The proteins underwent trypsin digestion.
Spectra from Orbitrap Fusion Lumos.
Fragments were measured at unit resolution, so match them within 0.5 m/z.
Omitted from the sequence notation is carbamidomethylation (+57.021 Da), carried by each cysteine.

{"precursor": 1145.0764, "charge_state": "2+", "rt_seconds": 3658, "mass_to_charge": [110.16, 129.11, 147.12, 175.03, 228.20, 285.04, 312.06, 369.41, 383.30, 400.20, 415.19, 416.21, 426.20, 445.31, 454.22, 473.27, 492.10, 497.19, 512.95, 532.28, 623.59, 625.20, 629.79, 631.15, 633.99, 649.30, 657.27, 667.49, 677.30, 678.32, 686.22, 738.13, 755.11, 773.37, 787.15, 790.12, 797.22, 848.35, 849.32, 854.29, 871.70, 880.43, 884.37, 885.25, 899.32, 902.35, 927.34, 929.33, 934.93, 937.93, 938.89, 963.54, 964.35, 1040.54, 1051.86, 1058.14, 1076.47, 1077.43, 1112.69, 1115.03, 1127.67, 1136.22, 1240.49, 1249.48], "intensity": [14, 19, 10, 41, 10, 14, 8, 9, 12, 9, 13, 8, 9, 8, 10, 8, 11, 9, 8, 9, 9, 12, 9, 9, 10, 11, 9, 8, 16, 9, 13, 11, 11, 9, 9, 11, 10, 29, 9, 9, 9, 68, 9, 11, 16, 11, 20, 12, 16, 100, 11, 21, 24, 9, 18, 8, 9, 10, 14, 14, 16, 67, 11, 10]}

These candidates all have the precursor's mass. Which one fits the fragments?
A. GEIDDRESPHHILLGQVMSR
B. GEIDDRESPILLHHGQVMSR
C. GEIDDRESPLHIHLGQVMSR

C, which is GEIDDRESPLHIHLGQVMSR. Match counts for b and y ions: 14 for A, 13 for B and 18 for C.

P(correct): 99%
Assignments:
imm H 110.16
y1+ 175.03
b4+ 415.19
y4+ 492.10
y6+ 677.30
y6+ iso1 678.32
b6+ 686.22
y7-NH3+ 773.37
a7+ 787.15
y7+ 790.12
b7-H2O+ 797.22
y15++ 880.43
b8-H2O+ 884.37
b8-NH3+ 885.25
b8+ 902.35
y8+ 927.34
y16++ 937.93
y9+ 1040.54
precursor-H2O++ 1136.22
b11+ 1249.48